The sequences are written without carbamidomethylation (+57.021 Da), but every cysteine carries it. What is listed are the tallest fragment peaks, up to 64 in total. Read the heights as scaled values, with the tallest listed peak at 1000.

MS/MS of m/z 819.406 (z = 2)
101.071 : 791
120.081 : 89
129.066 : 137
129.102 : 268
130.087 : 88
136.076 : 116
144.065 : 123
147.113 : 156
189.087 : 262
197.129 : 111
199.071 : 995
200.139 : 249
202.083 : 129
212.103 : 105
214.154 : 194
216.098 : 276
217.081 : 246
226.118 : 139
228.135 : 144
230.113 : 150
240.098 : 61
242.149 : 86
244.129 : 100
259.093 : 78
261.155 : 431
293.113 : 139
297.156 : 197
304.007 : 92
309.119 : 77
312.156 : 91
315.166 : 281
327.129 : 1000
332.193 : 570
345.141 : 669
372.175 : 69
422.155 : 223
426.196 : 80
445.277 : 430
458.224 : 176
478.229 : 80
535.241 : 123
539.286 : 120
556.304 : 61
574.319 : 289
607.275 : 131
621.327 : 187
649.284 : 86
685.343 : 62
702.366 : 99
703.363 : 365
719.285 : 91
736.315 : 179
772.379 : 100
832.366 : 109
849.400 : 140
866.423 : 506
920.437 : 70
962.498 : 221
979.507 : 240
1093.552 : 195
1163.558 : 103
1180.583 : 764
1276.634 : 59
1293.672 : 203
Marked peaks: Imm-Q at 101.071, y1-H2O at 129.102, y1-NH3 at 130.087, Imm-Y at 136.076, y1 at 147.113, a2 at 189.087, b2-H2O at 199.071, internal NL-CO at 200.139, internal SN at 202.083, internal TQ-H2O at 212.103, internal QI-CO at 214.154, b2 at 217.081, internal NL at 228.135, internal TQ at 230.113, internal QI at 242.149, y2-NH3 at 244.129, internal EE at 259.093, y2 at 261.155, internal YE at 293.113, y3-NH3 at 315.166, b3-H2O at 327.129, y3 at 332.193, b3 at 345.141, internal EEI at 372.175, internal YEE at 422.155, y4 at 445.277, b4 at 458.224, internal SNLY at 478.229, internal LYEE at 535.241, y5-H2O at 556.304, y5 at 574.319, y12-H2O(2+) at 702.366, y6 at 703.363, b7 at 772.379, y7-NH3 at 849.400, y7 at 866.423, y8 at 979.507, y9 at 1093.552, y10-NH3 at 1163.558, y10 at 1180.583, y11-NH3 at 1276.634, y11 at 1293.672
Shortlist:
1. DTQISNLYEEIANK	0.99
Modified residues: none
Formula: C70H112N18O27
Calculated monoisotopic mass: 1636.7944 Da
Intensity explained: 81%
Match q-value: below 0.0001

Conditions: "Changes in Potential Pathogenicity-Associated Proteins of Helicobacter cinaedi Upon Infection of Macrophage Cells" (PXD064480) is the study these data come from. The sample under study is from Helicobacter cinaedi CCUG 18818 = ATCC BAA-847. The sample: strain: ATCC BAA-847. Digestion: trypsin. Spectrometer: Q Exactive HF.